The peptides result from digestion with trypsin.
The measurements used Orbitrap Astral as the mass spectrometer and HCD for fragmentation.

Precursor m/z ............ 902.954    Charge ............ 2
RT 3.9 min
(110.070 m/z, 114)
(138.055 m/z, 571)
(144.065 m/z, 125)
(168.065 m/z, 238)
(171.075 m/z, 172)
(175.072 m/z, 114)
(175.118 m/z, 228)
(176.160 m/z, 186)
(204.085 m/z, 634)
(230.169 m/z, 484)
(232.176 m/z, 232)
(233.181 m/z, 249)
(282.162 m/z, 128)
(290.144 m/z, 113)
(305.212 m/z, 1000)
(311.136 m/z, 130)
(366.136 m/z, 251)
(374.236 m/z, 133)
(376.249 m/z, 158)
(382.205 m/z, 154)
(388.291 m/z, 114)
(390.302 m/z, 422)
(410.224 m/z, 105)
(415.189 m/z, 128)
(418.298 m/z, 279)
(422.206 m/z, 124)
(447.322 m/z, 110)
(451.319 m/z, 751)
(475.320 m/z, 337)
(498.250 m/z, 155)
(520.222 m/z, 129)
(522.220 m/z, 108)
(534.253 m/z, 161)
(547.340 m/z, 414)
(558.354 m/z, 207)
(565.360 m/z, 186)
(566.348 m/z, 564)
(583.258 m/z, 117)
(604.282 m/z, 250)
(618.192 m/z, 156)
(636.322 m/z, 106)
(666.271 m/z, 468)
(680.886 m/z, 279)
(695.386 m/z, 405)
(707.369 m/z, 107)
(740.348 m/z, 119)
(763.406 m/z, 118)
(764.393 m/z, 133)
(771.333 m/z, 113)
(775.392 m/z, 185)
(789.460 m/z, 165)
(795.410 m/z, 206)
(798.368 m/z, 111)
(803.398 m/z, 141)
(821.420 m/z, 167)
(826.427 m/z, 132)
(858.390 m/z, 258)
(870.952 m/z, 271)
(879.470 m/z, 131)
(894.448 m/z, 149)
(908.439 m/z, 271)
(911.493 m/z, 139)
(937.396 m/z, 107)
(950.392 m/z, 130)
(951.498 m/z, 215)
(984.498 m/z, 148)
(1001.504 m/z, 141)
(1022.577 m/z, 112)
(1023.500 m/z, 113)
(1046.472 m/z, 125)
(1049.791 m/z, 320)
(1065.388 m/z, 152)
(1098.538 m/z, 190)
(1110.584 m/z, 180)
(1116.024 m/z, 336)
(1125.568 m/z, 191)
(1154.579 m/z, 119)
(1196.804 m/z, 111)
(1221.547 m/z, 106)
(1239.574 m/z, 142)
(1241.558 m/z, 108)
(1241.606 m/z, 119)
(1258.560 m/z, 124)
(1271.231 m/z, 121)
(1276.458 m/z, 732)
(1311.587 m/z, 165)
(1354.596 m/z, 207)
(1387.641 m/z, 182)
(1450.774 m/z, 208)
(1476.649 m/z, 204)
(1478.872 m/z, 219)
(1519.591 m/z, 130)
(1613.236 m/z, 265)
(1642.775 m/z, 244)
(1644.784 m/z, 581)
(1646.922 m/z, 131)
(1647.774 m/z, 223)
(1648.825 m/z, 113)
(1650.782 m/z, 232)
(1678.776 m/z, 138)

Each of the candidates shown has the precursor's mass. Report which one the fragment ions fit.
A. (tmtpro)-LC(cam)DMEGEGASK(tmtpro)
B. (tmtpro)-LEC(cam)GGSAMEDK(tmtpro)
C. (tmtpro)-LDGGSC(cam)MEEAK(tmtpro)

Answer: B
b and y ions matched to peaks: 4 for A, 15 for B and 6 for C.

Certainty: secure
Peak annotations: tag ion at 305.21, a1 at 390.30, b1 at 418.30, y1 at 451.32, b2 at 547.34, y2 at 566.35, y3 at 695.39, b3 at 707.37, b4 at 764.39, b5-18 at 803.40, b5 at 821.42, y4 at 826.43, y5-18 at 879.47, parent-17^2 at 894.45, b6 at 908.44, y6 at 984.50, y7-18 at 1023.50, y8 at 1098.54, b9-18 at 1221.55, b9 at 1239.57, y9-17 at 1241.56, y9 at 1258.56, b10 at 1354.60